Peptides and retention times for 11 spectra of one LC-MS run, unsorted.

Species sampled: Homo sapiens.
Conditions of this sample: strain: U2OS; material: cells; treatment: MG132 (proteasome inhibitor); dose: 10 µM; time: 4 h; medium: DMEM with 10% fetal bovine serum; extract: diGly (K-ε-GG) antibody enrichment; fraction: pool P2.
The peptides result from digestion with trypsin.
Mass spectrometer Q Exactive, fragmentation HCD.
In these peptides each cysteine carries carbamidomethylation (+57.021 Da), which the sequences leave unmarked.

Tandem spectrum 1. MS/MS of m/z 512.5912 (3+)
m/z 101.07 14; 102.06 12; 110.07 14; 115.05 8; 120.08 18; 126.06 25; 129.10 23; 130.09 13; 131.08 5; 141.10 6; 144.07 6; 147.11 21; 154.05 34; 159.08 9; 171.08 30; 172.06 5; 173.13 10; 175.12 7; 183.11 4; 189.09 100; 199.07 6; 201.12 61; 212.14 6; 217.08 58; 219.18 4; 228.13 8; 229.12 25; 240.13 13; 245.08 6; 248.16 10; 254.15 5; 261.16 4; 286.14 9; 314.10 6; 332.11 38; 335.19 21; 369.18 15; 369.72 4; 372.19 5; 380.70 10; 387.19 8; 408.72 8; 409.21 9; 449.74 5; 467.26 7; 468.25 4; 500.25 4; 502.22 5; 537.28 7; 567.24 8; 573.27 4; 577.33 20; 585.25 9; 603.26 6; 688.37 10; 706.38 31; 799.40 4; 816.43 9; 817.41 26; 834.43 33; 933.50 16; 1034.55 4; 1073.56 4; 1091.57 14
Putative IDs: {"SEDLGTVQEK(+114.04)STK": "99%"}
Ion assignments: 189.09: a2 | 201.12: internal TV | 217.08: b2 | 332.11: b3 | 834.43: y6 | 706.38: y5 | 817.41: y6-NH3 | 229.12: internal DL | 129.10: y1-H2O | 335.19: y3 | 147.11: y1 | 577.33: y4 | 933.50: y7 | 1091.57: y9 | 101.07: Q immonium | 130.09: y1-NH3 | 102.06: E immonium | 688.37: y5-H2O | 248.16: y2 | 173.13: internal TV-CO | 409.21: y6-NH3²⁺ | 159.08: internal GT | 585.25: b6-H2O | 286.14: internal DLG | 816.43: y6-H2O | 408.72: y6-H2O²⁺ | 228.13: internal VQ | 387.19: internal DLGT | 467.26: y7²⁺ | 537.28: y9-H2O²⁺ | 245.08: internal ED | 314.10: b3-H2O | 199.07: b2-H2O | 603.26: b6 | 372.19: internal EK(+114.04) | 502.22: b5 | 131.08: internal GT-CO | 183.11: internal TV-H2O | 1034.55: y8 | 1073.56: y9-H2O | 500.25: internal QEK(+114.04)
RT: 22.7 min

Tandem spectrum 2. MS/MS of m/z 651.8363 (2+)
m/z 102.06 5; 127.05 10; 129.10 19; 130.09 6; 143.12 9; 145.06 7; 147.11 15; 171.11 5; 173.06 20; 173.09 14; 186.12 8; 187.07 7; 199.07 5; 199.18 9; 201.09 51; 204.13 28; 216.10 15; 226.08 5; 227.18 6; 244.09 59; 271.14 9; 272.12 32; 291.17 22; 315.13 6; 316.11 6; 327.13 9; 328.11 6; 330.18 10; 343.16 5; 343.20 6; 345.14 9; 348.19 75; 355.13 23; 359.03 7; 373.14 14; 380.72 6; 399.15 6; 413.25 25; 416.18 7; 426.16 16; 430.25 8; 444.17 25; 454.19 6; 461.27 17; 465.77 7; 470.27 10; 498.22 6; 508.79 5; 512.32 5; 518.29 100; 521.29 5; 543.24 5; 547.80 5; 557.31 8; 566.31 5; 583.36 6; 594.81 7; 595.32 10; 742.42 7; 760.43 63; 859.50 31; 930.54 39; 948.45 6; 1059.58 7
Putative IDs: {"GDAEAVK(+114.04)GIGSGK": "99%"}
Ion assignments: 518.29: y6 | 348.19: y4 | 760.43: y7 | 244.09: b3 | 201.09: internal AE | 930.54: y9 | 272.12: internal AEA | 859.50: y8 | 204.13: y2 | 444.17: b5 | 413.25: internal AVK(+114.04) | 355.13: b4-H2O | 291.17: y3 | 173.06: b2 | 129.10: y1-H2O | 461.27: y5 | 426.16: b5-H2O | 216.10: a3 | 147.11: y1 | 173.09: internal AE-CO | 373.14: b4 | 470.27: internal AVK(+114.04)G | 330.18: y4-H2O | 143.12: internal AV-CO | 345.14: a4 | 186.12: y2-H2O | 430.25: y8²⁺ | 557.31: y11-NH3²⁺ | 187.07: internal DA | 1059.58: y10 | 465.77: y9²⁺ | 416.18: a5 | 145.06: a2 | 742.42: y7-H2O | 316.11: internal DAE | 130.09: y1-NH3 | 380.72: y7²⁺ | 102.06: E immonium | 171.11: internal AV | 226.08: b3-H2O | 543.24: b6 | 521.29: y10-H2O²⁺ | 512.32: internal VK(+114.04)GI
RT: 22.5 min

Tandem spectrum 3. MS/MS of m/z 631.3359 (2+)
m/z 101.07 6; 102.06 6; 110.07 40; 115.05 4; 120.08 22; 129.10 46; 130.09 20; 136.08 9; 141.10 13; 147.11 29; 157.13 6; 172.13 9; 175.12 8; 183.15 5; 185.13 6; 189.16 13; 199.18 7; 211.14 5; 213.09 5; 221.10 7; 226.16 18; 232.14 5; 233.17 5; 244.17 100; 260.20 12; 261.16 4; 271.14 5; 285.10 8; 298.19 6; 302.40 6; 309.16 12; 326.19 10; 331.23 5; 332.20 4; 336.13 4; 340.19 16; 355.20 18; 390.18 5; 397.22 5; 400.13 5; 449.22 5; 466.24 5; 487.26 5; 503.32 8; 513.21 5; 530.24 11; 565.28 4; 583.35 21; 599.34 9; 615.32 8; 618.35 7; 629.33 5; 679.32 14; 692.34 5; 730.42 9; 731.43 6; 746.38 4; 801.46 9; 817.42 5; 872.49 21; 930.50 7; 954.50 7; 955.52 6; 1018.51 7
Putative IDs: {"K(+114.04)M(+15.99)AAFPLEPK": "99%"}
Ion assignments: 244.17: y2 | 129.10: y1-H2O | 147.11: y1 | 120.08: F immonium | 872.49: y8 | 583.35: y5 | 130.09: y1-NH3 | 226.16: y2-H2O | 355.20: y3-H2O | 340.19: internal PLE | 679.32: b5 | 326.19: b2-CH4SO | 801.46: y7 | 599.34: p-CH4SO²⁺ | 730.42: y6 | 615.32: b5-CH4SO | 1018.51: b8 | 954.50: b8-CH4SO | 102.06: E immonium | 955.52: y9-CH4SO | 487.26: internal FPLE | 397.22: b3-CH4SO | 390.18: b2
RT: 45.0 min

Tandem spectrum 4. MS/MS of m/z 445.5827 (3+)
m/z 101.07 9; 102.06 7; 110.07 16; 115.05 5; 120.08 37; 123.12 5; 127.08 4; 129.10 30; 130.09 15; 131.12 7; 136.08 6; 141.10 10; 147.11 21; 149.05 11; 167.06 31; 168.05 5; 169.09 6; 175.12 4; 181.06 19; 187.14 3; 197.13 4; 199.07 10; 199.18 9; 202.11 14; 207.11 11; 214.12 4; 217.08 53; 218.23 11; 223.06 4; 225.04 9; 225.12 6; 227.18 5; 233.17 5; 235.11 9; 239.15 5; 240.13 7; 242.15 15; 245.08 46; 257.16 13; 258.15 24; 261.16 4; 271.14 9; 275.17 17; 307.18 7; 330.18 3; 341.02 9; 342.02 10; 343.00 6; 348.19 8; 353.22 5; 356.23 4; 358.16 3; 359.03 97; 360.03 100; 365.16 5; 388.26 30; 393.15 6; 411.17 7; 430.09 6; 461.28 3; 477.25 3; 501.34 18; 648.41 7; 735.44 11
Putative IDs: {"DELK(+114.04)SFILQK": "99%"}
Ion assignments: 217.08: a2 | 245.08: b2 | 120.08: F immonium | 129.10: y1-H2O | 388.26: y3 | 258.15: y2-NH3 | 147.11: y1 | 501.34: y4 | 275.17: y2 | 130.09: y1-NH3 | 257.16: y2-H2O | 735.44: y6 | 101.07: Q immonium | 348.19: internal SFI | 102.06: E immonium | 648.41: y5 | 330.18: internal SFI-H2O | 358.16: b3 | 461.28: internal SFIL | 477.25: internal K(+114.04)SF
RT: 67.1 min

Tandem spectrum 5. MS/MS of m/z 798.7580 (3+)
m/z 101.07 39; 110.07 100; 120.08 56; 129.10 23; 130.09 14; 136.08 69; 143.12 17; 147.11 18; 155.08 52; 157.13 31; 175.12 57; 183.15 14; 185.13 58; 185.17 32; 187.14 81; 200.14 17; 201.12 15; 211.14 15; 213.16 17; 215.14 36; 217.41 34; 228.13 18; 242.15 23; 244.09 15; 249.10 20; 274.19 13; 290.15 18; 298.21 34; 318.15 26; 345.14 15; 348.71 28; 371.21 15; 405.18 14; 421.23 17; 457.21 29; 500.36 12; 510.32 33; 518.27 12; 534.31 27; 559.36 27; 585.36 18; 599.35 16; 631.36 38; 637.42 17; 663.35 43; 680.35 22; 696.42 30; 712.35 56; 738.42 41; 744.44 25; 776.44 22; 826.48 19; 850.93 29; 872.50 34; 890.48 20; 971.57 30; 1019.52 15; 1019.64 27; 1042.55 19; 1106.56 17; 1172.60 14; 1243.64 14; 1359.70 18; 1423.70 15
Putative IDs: {"K(+114.04)QFLLQVPGYSENLELM(+15.99)VR": "99%"}
Ion assignments: 136.08: Y immonium | 175.12: y1 | 712.35: y12²⁺ | 120.08: F immonium | 663.35: y5 | 101.07: Q immonium | 631.36: b4 | 872.50: b6 | 971.57: b7 | 534.31: y4 | 318.15: internal PGY | 744.44: b5 | 680.35: y12-CH4SO²⁺ | 776.44: y6 | 890.48: y7 | 826.48: y7-CH4SO | 1042.55: y9-CH4SO | 1359.70: y12-CH4SO | 1106.56: y9 | 421.23: y3 | 599.35: y5-CH4SO | 371.21: b2 | 1019.52: y8 | 1423.70: y12 | 405.18: internal PGYS | 274.19: y2 | 518.27: b3
RT: 83.0 min

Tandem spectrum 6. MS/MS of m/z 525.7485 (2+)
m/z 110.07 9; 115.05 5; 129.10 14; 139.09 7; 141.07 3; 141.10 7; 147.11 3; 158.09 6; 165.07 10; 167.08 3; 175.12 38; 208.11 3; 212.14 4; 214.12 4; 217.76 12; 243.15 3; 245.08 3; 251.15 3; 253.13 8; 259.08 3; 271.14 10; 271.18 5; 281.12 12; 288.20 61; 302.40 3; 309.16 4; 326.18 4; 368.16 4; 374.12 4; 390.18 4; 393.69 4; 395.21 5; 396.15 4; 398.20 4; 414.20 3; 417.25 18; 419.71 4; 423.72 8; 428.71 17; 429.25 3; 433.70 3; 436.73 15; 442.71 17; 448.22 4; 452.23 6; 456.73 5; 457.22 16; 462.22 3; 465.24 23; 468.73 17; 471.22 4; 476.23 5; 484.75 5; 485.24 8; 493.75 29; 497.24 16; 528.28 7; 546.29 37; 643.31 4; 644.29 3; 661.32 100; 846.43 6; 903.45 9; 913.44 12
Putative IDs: {"M(+15.99)K(+114.04)DEELR": "99%"}
Ion assignments: 661.32: y5 | 288.20: y2 | 175.12: y1 | 546.29: y4 | 493.75: p-CH4SO²⁺ | 417.25: y3 | 903.45: y6 | 528.28: y4-H2O | 158.09: y1-NH3 | 452.23: y6²⁺ | 271.18: y2-NH3 | 374.12: internal DEE | 643.31: y5-H2O | 326.18: b2-CH4SO | 390.18: b2 | 245.08: internal DE | 644.29: y5-NH3
RT: 13.1 min

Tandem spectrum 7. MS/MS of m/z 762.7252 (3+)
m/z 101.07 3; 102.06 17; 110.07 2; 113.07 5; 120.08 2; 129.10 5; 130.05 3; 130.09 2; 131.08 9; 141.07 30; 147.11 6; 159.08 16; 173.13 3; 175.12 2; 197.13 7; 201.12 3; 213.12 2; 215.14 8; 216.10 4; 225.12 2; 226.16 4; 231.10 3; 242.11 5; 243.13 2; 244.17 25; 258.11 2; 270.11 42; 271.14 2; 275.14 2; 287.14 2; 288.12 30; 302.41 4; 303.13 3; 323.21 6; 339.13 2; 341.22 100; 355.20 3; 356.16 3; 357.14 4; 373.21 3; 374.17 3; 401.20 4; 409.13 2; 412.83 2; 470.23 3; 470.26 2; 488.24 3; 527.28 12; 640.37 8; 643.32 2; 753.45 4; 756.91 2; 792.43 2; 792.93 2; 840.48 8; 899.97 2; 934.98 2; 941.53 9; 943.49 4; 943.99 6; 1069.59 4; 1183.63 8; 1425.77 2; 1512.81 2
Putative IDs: {"GTEISSGAASK(+114.04)NQTSLLGEPPK": "99%"}
Ion assignments: 341.22: y3 | 270.11: b3-H2O | 141.07: b2-H2O | 288.12: b3 | 244.17: y2 | 102.06: E immonium | 159.08: b2 | 527.28: y5 | 131.08: a2 | 941.53: y9 | 1183.63: y11 | 840.48: y8 | 640.37: y6 | 215.14: internal EI-CO | 323.21: y3-H2O | 147.11: y1 | 943.99: y18²⁺ M+1 | 129.10: y1-H2O | 401.20: b4 | 1069.59: y10 | 226.16: y2-H2O | 216.10: internal SGA | 753.45: y7 | 943.49: y18²⁺ | 373.21: a4 | 201.12: internal IS | 303.13: internal SSGA | 231.10: internal TE | 101.07: Q immonium | 173.13: internal IS-CO | 488.24: b5 | 470.23: b5-H2O | 287.14: internal SGAA | 243.13: internal EI | 756.91: y13²⁺ | 130.09: y1-NH3 | 934.98: y18-NH3²⁺ | 1512.81: y13 | 792.93: y14²⁺ M+1 | 470.26: y4 | 899.97: y17²⁺ | 792.43: y14²⁺ | 1425.77: y12 | 225.12: internal EI-H2O
RT: 50.6 min

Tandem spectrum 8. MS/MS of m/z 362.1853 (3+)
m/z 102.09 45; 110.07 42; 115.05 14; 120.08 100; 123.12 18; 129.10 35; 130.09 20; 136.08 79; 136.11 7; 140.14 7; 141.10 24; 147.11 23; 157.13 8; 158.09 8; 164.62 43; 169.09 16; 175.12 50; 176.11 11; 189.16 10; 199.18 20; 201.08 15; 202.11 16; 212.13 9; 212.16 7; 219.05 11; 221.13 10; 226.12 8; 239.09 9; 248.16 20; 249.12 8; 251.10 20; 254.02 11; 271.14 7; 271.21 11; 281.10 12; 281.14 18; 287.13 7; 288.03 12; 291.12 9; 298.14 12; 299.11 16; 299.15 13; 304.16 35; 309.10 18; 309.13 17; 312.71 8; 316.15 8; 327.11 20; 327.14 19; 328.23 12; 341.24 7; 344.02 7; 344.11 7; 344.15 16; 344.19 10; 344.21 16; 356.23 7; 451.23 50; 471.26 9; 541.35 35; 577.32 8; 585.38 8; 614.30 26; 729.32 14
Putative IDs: {"K(+114.04)IDYFER": "98%"}
Ion assignments: 120.08: F immonium | 136.08: Y immonium | 175.12: y1 | 451.23: y3 | 304.16: y2 | 614.30: y4 | 729.32: y5 | 328.23: a2 | 471.26: b3 | 158.09: y1-NH3 | 226.12: y3²⁺ | 287.13: y2-NH3 | 356.23: b2
RT: 34.3 min

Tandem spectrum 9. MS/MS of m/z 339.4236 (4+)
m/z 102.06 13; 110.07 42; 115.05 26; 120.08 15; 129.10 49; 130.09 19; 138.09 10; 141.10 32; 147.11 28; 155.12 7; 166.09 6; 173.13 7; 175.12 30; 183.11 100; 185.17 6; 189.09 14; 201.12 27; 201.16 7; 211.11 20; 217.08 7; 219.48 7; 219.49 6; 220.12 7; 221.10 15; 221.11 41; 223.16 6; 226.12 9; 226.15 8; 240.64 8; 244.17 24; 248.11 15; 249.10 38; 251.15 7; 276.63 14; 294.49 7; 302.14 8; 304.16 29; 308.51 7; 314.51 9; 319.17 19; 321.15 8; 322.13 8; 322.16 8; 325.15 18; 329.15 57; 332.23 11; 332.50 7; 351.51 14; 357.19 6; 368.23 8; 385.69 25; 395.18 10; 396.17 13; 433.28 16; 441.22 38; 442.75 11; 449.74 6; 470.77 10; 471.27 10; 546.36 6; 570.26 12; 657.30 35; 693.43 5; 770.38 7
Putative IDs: {"EVNK(+114.04)LSEHER": "99%"}
Ion assignments: 329.15: y5²⁺ | 110.07: H immonium | 221.11: y3²⁺ | 441.22: y3 | 657.30: y5 | 175.12: y1 | 304.16: y2 | 201.12: a2 | 385.69: y6²⁺ | 211.11: b2-H2O | 325.15: b3-H2O | 276.63: y4-H2O²⁺ | 102.06: a1 | 570.26: y4 | 770.38: y6
RT: 14.2 min

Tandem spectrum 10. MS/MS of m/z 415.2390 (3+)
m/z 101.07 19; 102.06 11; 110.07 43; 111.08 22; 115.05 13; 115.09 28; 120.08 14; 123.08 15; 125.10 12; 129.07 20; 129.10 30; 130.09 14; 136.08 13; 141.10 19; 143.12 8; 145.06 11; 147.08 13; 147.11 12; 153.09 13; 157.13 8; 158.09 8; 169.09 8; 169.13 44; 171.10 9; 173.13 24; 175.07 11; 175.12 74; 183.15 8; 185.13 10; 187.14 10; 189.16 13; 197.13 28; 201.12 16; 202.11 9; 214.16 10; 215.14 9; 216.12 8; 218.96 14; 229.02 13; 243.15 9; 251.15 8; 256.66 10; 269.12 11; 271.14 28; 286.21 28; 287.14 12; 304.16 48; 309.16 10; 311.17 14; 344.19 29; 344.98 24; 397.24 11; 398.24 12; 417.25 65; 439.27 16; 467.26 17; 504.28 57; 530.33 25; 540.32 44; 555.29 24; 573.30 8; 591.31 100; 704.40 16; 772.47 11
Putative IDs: {"TK(+114.04)PVLSSLER": "99%"}
Ion assignments: 591.31: y5 | 175.12: y1 | 417.25: y3 | 504.28: y4 | 304.16: y2 | 540.32: b4 | 344.19: b2 | 704.40: y6 | 439.27: internal K(+114.04)PV | 287.14: y2-NH3 | 102.06: E immonium | 397.24: internal PVLS | 573.30: y5-H2O | 158.09: y1-NH3
RT: 40.9 min

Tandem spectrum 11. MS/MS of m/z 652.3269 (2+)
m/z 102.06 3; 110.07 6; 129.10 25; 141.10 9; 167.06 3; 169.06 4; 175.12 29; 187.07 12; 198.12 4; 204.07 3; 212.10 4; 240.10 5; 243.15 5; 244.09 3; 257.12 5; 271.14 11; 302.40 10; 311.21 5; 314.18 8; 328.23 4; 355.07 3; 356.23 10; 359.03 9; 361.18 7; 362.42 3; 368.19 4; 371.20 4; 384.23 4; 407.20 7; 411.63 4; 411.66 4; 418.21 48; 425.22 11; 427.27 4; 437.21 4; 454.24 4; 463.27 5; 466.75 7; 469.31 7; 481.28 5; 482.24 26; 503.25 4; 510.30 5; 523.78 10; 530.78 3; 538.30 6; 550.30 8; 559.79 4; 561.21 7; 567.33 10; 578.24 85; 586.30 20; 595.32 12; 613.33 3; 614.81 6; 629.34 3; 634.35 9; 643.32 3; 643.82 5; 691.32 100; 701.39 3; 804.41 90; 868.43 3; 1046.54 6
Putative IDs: {"EGAK(+114.04)LLCGGER": "99%"}
Ion assignments: 691.32: y6 | 804.41: y7 | 578.24: y5 | 418.21: y4 | 175.12: y1 | 482.24: b4-H2O | 595.32: b5-H2O | 187.07: b2 | 523.78: y8²⁺ | 356.23: internal K(+114.04)L | 314.18: internal AK(+114.04) | 469.31: internal K(+114.04)LL | 361.18: y3 | 561.21: y5-NH3 | 1046.54: y8 | 240.10: b3-H2O | 643.82: p-H2O²⁺ M+1 | 169.06: b2-H2O | 427.27: internal AK(+114.04)L | 371.20: internal GAK(+114.04) | 328.23: internal K(+114.04)L-CO | 868.43: b7-H2O | 643.32: p-H2O²⁺ | 244.09: internal GGE | 102.06: a1 | 629.34: internal K(+114.04)LLC | 613.33: b5
RT: 26.0 min